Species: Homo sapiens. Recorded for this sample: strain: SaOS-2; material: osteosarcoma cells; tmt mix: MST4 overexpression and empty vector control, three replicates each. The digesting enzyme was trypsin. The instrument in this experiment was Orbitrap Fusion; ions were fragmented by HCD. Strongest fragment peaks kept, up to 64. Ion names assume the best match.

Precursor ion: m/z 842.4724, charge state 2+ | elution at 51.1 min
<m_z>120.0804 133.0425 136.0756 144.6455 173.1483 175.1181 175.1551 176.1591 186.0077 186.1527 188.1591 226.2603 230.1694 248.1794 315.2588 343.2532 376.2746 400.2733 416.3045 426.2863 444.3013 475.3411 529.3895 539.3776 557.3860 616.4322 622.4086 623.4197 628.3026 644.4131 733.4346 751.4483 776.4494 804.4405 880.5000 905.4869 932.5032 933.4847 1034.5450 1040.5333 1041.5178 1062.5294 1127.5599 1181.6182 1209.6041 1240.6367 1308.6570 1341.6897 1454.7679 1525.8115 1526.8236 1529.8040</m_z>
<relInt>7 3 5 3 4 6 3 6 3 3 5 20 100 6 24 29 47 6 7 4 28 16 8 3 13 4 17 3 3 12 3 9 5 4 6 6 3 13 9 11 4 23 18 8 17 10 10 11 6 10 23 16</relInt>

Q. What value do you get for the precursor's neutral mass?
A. In daltons, 1682.930, from (m/z − 1.00728) × 2.

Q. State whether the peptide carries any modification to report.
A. Yes. Modification(s): a TMT 6/10/11-plex tag on the N-terminus, carbamidomethylation on C5 and a TMT 6/10/11-plex tag on K10.

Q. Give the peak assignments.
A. 376.2746 -> y1+ | 475.3411 -> y2+ | 622.4086 -> y3+ | 751.4483 -> y4+ | 880.5000 -> y5+ | 1040.5333 -> y6+ | 1127.5599 -> y7+ | 1240.6367 -> y8+ | 1341.6897 -> y9+ | 343.2532 -> b1+ | 444.3013 -> b2+ | 557.3860 -> b3+ | 644.4131 -> b4+ | 804.4405 -> b5+ | 933.4847 -> b6+ | 1062.5294 -> b7+ | 1209.6041 -> b8+ | 1308.6570 -> b9+ | 733.4346 -> y4-H2O+ | 426.2863 -> b2-H2O+ | 539.3776 -> b3-H2O+ | 315.2588 -> a1+ | 416.3045 -> a2+ | 529.3895 -> a3+ | 776.4494 -> a5+ | 905.4869 -> a6+ | 120.0804 -> imm F | 133.0425 -> imm C(cam) | 230.1694 -> cleaved tag

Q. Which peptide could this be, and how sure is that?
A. {"(+229.16)-LTLSC(+57.02)EEFVK(+229.16)": 0.99}

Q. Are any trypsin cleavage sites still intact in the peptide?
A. None present.